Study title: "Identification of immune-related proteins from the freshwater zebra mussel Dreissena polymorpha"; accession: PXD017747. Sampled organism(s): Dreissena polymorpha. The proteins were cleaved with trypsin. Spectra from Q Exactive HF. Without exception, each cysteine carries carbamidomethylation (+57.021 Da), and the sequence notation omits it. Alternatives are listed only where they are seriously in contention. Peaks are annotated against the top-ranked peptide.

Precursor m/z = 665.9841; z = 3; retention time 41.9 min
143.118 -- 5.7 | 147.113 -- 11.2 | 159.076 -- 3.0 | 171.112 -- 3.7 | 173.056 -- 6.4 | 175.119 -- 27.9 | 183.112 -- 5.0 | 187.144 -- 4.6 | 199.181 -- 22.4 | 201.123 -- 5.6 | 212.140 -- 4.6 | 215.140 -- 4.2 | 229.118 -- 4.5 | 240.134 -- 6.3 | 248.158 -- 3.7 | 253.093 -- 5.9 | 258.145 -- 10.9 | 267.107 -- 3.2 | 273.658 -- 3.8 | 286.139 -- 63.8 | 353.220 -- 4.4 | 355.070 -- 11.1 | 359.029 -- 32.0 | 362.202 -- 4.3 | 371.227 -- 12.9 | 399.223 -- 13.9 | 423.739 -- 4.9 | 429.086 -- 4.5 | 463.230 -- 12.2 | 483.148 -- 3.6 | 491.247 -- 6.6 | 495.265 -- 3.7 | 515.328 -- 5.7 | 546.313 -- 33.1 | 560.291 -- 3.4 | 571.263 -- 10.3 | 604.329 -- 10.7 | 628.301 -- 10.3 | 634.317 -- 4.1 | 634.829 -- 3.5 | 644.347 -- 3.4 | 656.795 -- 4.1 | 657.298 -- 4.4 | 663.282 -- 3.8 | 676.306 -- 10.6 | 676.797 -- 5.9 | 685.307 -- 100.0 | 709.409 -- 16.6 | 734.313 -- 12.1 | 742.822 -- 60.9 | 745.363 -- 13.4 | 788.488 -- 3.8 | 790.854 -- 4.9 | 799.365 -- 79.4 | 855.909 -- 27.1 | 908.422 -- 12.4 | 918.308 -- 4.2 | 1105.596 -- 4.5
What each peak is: y1 +R 175.119, y4 +TNR 546.313, y4++ 273.658, y7++ +YTD 463.230, y9++ +SE 571.263, y11++ +GN 656.795, y12++ +G 685.307, y13++ +D 742.822, y14++ +I 799.365, y15++ +I 855.909, b2 +GD 173.056, b3 +I 286.139, b4 +I 399.223, y6-NH3 745.363, y7-NH3 908.422, y12-H2O++ 676.306, y12-NH3++ 676.797, y13-NH3++ 734.313, y14-NH3++ 790.854, a3 258.145, a4 371.227, int DI-CO 201.123, int DI 229.118, y11++ 13C 657.298
ID: GDIIIDGGNSEYTDTNRR
Chance of being right: 99%
Elemental formula: C81H130N26O33; Monoisotopic mass: 1994.9294 Da; Precursor error: +0.6 ppm; Explained intensity: 70%; Protein: 6-phosphogluconate dehydrogenase, decarboxylating (DPMN_119591, A0A9D4GMA0); Location: 97-114